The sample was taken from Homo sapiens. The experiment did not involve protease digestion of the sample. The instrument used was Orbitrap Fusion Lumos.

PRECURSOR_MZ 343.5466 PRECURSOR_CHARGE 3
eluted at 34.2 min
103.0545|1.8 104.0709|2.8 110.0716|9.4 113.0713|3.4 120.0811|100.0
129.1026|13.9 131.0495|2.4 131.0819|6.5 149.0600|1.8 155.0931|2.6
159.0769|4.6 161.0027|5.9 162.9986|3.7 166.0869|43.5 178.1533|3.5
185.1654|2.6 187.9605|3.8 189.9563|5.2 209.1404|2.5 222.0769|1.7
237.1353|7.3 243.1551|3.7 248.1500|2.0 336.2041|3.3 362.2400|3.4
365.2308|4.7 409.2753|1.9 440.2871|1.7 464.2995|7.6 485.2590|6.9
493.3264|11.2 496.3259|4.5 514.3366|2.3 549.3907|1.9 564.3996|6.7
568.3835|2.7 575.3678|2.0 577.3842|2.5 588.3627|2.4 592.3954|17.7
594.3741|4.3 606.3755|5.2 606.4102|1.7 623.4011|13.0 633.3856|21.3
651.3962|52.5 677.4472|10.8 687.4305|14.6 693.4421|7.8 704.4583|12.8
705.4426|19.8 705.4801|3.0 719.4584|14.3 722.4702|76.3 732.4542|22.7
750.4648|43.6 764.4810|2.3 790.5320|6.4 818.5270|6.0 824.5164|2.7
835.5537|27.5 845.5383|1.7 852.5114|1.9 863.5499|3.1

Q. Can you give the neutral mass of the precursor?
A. 1027.618 Da; that is (m/z − 1.00728) times 3.

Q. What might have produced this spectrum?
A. GTKKVHVIF, 0.99

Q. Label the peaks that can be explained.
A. 110.0716 = Imm-H | 120.0811 = Imm-F | 131.0819 = a2 | 159.0769 = b2 | 166.0869 = y1 | 209.1404 = int VH-CO | 237.1353 = int VH | 336.2041 = int VHV | 365.2308 = int KVH | 464.2995 = int KVHV | 493.3264 = int KKVH | 496.3259 = b5-H2O | 514.3366 = b5 | 623.4011 = a6 | 633.3856 = b6-H2O | 651.3962 = b6 | 722.4702 = a7 | 732.4542 = b7-H2O | 750.4648 = b7 | 835.5537 = a8 | 845.5383 = b8-H2O | 863.5499 = b8

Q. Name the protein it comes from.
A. Calreticulin (CALR, P27797), residues 140 to 148.

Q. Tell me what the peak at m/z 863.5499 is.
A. The m/z 863.5499 peak is b8, meaning the first 8 residues (GTKKVHVI), charge 1+.

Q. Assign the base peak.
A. The peak at m/z 120.0811 belongs to Imm-F, i.e. the immonium ion of phenylalanine.

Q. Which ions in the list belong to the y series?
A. y1.